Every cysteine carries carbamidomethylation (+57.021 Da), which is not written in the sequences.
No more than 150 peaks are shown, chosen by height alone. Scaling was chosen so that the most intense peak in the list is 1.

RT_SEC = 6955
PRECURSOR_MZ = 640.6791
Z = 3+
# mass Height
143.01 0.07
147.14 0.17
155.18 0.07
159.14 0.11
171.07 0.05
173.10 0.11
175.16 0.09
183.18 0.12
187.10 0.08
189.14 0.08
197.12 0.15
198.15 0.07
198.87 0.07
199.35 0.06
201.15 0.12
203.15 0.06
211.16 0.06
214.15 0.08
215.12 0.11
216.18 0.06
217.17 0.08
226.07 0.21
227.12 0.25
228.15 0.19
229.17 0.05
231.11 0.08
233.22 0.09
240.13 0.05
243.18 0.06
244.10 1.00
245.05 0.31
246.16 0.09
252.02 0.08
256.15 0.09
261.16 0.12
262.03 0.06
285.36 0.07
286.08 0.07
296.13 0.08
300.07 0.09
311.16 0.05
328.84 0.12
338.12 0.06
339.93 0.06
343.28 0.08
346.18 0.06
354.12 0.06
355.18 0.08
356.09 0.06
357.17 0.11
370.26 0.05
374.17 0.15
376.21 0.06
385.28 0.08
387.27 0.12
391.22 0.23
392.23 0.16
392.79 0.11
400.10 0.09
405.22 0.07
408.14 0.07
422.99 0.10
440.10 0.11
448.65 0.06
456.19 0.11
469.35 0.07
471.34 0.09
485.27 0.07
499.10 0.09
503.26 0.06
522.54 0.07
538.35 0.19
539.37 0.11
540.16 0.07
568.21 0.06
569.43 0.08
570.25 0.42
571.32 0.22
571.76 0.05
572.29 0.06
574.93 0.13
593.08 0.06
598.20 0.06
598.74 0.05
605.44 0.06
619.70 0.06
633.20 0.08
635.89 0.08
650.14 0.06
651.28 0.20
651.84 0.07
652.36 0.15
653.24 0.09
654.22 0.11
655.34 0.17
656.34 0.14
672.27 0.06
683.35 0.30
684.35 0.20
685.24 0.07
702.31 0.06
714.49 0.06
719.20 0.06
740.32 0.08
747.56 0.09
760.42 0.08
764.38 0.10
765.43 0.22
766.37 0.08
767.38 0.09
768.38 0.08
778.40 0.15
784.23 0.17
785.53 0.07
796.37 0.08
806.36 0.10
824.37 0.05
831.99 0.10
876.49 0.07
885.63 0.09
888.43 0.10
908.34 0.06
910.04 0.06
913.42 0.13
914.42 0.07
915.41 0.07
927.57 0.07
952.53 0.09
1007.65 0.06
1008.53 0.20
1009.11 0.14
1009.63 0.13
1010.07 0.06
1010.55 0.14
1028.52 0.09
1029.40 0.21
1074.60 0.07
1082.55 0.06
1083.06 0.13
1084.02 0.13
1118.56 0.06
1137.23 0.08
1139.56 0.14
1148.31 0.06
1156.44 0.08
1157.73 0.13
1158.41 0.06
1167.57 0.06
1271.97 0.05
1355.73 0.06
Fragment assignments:
147.14	y1
244.10	y2
391.22	y3
538.35	y4
651.28	y5
764.38	y6
1007.65	y8
256.15	b2
385.28	b3
456.19	b4
570.25	b5
683.35	b6
392.79	b7++
913.42	b8
1028.52	b9
1156.44	b10
765.43	b13++
227.12	y2-NH3
374.17	y3-NH3
1118.56	y9-H2O
767.38	b7-NH3
357.17	a3
655.34	a6
914.42	b8 isotope
Possible peptides:
1. VREANLTEDQILFFPK - secure
Modifications: none | Elemental formula: C88H138N22O26 | Monoisotopic mass: 1919.0153 Da | Explained intensity: 28% | Cleavages seen: 14 of 15 | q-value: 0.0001 | Residues whose order the peaks leave open: V1-R2

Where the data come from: This sample is of Mus musculus origin. Protein cleavage by trypsin. Fragments were measured at unit resolution, so match them within 0.5 m/z.